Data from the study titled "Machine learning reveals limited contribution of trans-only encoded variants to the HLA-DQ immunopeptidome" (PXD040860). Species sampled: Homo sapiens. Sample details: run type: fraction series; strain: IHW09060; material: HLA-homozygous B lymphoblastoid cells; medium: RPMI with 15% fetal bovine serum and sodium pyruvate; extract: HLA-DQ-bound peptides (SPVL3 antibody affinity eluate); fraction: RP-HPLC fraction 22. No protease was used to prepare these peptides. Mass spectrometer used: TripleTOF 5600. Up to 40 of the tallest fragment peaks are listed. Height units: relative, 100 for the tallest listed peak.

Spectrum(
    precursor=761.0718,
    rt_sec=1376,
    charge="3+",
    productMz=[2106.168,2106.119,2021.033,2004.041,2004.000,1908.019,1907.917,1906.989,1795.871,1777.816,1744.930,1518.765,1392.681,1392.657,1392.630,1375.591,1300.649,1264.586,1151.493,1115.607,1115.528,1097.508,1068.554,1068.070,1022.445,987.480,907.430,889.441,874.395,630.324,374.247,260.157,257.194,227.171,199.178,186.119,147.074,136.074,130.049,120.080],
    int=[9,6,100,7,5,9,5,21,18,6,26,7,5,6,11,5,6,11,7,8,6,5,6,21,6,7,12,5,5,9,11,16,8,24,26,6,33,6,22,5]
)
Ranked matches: {"LIFAGKQLEDGRTLSDYNIQ": 0.90}
Modifications: none; Molecular formula: C101H161N27O33; Monoisotopic mass: 2280.1750 Da; Precursor mass error: +8.1 ppm; Explained intensity: 47%; Bonds covered: 7 of 19; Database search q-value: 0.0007; Observed mass: 2280.194 Da
Peak assignments: [(120.080, "F immonium"), (130.049, "y1-NH3"), (136.074, "Y immonium"), (147.074, "y1"), (199.178, "a2"), (227.171, "b2"), (260.157, "y2"), (374.247, "b3"), (1068.070, "b19++"), (1068.554, "b19++ 13C"), (1115.607, "b10"), (1264.586, "y11-NH3"), (1392.630, "y12-H2O"), (1744.930, "b16"), (1907.917, "y17"), (1908.019, "b17"), (2004.000, "b18-H2O")]